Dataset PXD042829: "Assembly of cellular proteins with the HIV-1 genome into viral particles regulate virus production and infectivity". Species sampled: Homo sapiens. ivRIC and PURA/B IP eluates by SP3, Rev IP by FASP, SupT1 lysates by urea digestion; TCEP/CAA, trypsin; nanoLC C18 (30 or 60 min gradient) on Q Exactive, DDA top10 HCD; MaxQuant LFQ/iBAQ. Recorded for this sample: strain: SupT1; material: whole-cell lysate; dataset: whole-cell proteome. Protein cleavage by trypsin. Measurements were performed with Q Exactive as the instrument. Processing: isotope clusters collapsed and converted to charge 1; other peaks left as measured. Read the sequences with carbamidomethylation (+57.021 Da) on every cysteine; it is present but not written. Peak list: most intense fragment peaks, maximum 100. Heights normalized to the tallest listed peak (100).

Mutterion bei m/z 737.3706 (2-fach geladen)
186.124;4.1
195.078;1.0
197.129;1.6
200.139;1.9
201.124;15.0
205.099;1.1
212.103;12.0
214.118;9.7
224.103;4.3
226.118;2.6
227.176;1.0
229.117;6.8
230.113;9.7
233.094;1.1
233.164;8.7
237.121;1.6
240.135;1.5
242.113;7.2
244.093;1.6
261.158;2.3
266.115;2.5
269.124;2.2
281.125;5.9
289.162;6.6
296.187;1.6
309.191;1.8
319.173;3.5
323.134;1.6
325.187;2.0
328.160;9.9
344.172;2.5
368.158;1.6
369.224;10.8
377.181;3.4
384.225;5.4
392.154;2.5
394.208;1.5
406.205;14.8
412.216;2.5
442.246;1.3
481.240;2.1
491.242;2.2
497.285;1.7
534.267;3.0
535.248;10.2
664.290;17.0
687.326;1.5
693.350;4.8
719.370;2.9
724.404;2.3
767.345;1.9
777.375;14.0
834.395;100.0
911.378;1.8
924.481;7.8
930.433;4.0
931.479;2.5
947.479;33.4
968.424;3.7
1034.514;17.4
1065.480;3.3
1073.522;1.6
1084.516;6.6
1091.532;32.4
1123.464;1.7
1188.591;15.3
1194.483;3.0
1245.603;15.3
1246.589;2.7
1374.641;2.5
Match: VEGPGSLGLEESGSR
Confidence: very likely
Could also be: none in contention
Elemental formula: C60H100N18O25 | Calculated mass: 1472.7107 Da | Mass error: +10.8 ppm | Cleavages seen: 12 of 14 | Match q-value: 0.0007 | Species: Homo sapiens | Residues whose order the peaks leave open: G13-R15
Peak assignments: y(3) 319.173 | y(4) 406.205 | y(5) 535.248 | y(6) 664.290 | y(7) 777.375 | y(8) 834.395 | y(9) 947.479 | y(10) 1034.514 | y(11) 1091.532 | y(12) 1188.591 | y(13) 1245.603 | y(14) 1374.641 | b(2) 229.117 | y(11)-H2O 1073.522 | a(2) 201.124 | internal-GPG 212.103 | internal-PGS-H2O 224.103 | internal-PGS 242.113 | internal-PGSLG 412.216